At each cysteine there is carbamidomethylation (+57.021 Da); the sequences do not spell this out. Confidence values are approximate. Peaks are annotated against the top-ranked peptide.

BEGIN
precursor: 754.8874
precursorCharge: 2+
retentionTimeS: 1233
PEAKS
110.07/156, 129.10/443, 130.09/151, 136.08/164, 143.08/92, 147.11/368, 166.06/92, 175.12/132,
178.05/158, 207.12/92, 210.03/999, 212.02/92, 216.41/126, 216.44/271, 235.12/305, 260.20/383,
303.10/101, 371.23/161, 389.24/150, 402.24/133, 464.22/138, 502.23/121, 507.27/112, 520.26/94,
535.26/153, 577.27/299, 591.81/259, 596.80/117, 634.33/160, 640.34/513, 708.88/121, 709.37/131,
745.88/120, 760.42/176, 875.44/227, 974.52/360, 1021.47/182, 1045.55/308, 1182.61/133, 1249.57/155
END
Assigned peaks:
147.11 → y1 +K
260.20 → y2 +L
389.24 → y3 +E
760.42 → y7
875.44 → y8 +D
974.52 → y9 +V
1045.55 → y10 +A
1182.61 → y11 +H
591.81 → y11++
640.34 → y12++ +P
143.08 → b2 +AA
464.22 → b5 +SPH
535.26 → b6 +A
634.33 → b7 +V
1021.47 → b11
1249.57 → b13 +VE
129.10 → y1-H2O
130.09 → y1-NH3
371.23 → y3-H2O
502.23 → b11-H2O++
507.27 → a6
745.88 → precursor-H2O++
207.12 → int(PH-CO)
235.12 → int(PH)
520.26 → int(PHAVD)
577.27 → int(PHAVDG)
110.07 → immonium H
Proposed sequence: AASPHAVDGNTVELK - 99%
Mods: none
Error: -1.9 ppm
Backbone bonds with an ion: 11 of 14
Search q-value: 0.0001
Source protein: Heterogeneous nuclear ribonucleoprotein A0 (HNRNPA0, Q13151)
Protein positions: 66-80
Taxon: Homo sapiens
Precursor neutral mass: 1507.760 Da
Cleavage: one end was not made by the enzyme
Residues the ladder does not order: G9-T11

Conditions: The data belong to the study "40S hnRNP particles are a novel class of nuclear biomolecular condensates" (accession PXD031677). Species sampled: Homo sapiens. Proteins were digested with trypsin.